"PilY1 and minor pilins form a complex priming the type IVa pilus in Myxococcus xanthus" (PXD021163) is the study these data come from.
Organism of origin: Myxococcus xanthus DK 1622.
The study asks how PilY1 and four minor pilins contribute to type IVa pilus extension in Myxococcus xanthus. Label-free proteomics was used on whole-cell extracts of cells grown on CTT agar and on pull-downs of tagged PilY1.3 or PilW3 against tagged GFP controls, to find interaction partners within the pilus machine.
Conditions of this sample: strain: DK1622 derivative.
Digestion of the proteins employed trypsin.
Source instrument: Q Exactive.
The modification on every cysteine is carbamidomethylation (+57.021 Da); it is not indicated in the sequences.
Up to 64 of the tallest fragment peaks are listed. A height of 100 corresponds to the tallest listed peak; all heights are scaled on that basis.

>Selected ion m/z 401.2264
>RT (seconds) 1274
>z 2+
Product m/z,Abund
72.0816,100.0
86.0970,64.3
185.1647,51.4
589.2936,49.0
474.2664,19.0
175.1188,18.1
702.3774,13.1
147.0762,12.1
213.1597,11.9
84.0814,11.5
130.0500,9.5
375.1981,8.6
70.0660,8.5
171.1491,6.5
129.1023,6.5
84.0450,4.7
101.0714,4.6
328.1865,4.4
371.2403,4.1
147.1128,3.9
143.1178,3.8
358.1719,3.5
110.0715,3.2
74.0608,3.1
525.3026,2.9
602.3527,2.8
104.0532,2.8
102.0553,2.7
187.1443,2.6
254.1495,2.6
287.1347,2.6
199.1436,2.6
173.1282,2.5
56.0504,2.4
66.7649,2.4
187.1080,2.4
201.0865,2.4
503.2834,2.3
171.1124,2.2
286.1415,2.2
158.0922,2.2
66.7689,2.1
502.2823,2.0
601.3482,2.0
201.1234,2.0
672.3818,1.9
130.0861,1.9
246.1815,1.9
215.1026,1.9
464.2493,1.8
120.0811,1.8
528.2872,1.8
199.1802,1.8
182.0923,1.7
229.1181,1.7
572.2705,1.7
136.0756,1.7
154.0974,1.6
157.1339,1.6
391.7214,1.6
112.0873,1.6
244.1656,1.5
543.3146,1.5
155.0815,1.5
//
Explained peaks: y1 at 175.1188; y3 at 375.1981; y4 at 474.2664; y5 at 589.2936; y6 at 702.3774; b2 at 213.1597; b3 at 328.1865; y1-NH3 at 158.0922; y2-NH3 at 287.1347; y3-NH3 at 358.1719; y5-NH3 at 572.2705; y5-H2O^2+ at 286.1415; a2 at 185.1647; int VA-CO at 143.1178; int VA at 171.1124; int DV-CO at 187.1080; int AE at 201.0865; int LD-CO at 201.1234; int DV at 215.1026; int LD at 229.1181; V immonium at 72.0816; E-H2O immonium at 84.0450; L/I immonium at 86.0970; E immonium at 102.0553; R-NH3 immonium at 112.0873
Potential peptides: {"VLDVAER": 0.99}
Mods: none; Precursor mass error: -1.2 ppm; Intensity explained: 74%; Bonds covered: 5 of 6; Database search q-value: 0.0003; From protein: Glutathione synthetase (gshB, Q1DGC3); Protein positions: 308-314